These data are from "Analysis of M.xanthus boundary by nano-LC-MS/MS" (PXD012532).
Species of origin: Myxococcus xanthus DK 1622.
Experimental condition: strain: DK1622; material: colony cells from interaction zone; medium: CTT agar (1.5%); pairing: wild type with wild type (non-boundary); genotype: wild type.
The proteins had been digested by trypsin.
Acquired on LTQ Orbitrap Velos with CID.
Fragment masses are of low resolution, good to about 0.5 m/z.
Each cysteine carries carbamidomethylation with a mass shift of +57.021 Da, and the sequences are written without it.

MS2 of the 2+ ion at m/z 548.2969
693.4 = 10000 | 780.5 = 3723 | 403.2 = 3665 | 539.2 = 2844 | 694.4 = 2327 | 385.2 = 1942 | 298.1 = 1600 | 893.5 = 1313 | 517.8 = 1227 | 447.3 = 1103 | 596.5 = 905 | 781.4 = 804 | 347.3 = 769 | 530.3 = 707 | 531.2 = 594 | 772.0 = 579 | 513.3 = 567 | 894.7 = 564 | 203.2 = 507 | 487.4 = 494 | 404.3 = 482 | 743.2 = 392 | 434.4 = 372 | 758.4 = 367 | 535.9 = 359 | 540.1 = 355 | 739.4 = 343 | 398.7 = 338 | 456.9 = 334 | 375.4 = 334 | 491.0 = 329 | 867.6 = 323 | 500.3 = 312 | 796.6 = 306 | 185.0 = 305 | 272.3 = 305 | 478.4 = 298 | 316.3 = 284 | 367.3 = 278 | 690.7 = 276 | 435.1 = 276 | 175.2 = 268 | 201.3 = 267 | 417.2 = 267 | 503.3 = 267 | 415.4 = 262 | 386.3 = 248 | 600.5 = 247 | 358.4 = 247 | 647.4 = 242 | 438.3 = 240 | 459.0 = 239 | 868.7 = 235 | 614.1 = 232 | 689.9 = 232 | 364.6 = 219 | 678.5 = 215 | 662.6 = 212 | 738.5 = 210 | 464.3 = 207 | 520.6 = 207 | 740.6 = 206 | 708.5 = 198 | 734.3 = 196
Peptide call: TTLSPPPHVF (near certain)
Formula: C52H78N12O14 | Monoisotopic mass: 1094.5760 Da | Mass error: +2.9 ppm | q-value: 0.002 | Specificity: one end was not made by the enzyme | Order not fixed by the main ion series: H8-F10
Peaks accounted for: a2 175.2, b2-H2O 185.0, b2 203.2, b3-H2O 298.1, b3 316.3, b4-H2O 385.2, b4-H2O isotope 386.3, b4 403.2, b4 isotope 404.3, y8++ 447.3, b5 500.3, prec-H2O++ 539.2, y5 596.5, y6 693.4, b7 694.4, y7 780.5, y7 isotope 781.4, y8 893.5